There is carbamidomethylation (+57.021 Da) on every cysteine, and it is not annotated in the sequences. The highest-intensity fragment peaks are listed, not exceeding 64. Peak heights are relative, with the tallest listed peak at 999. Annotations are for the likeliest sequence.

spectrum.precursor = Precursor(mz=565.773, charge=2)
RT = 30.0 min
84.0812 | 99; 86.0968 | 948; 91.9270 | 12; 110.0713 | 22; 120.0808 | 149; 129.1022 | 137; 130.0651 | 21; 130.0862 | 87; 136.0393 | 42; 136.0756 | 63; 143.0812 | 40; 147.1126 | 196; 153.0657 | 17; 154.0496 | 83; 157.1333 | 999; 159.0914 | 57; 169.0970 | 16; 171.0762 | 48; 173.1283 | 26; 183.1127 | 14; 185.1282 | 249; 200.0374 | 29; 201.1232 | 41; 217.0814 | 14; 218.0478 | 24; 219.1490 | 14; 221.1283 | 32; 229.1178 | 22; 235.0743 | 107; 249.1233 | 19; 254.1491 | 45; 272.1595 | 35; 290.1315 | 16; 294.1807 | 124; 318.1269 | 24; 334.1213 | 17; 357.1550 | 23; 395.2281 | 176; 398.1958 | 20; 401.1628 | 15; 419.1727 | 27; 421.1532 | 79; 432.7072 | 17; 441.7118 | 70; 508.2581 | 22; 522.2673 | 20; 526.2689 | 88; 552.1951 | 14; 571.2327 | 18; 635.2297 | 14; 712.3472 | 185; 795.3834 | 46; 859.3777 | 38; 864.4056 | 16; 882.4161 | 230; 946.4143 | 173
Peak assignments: y_1 +K at 147.1126, y_2 +F at 294.1807, y_3 +T at 395.2281, y_4 +M at 526.2689, y_5 +W at 712.3472, y_6 +M[Oxidation] at 859.3777, y_7 +S at 946.4143, b_2 +AL at 185.1282, b_3 +S at 272.1595, y_1-H2O at 129.1022, y_1-NH3 at 130.0862, y_4-H2O at 508.2581, y_6-CH4SO at 795.3834, y_7-CH4SO at 882.4161, b_3-H2O at 254.1491, a_2 at 157.1333, LS-CO internal at 173.1283, LS-H2O internal at 183.1127, LS internal at 201.1232, TF-CO internal at 221.1283, SM[Oxidation] internal at 235.0743, TF internal at 249.1233, WM-CO internal at 290.1315, WM internal at 318.1269, M[Oxidation]W internal at 334.1213, WMT-H2O internal at 401.1628, WMT internal at 419.1727, SM[Oxidation]W internal at 421.1532, SM[Oxidation]WM internal at 552.1951, immonium K-NH3 at 84.0812, immonium L/I at 86.0968, immonium F at 120.0808, immonium W at 159.0914
First choice: ALSM[Oxidation]WMTFK - 99%
Modifications: oxidation on M4
Bonds covered: 7 of 8
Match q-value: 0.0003
From protein: Glutamate dehydrogenase (COPRO5265_0158, B5Y6Y1)
Residues: 87-95
Precursor neutral mass: 1129.531 Da

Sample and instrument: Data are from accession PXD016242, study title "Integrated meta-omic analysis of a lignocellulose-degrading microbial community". Experimental condition: organism: SEM1b microbial consortium (Ruminiclostridium thermocellum, Coprothermobacter proteolyticus, Methanothermobacter thermautotrophicus and others); material: cells from culture; medium: spruce cellulose medium; time: 13 h. The protease here was trypsin. Fragmentation was carried out by HCD, with Q Exactive as the instrument.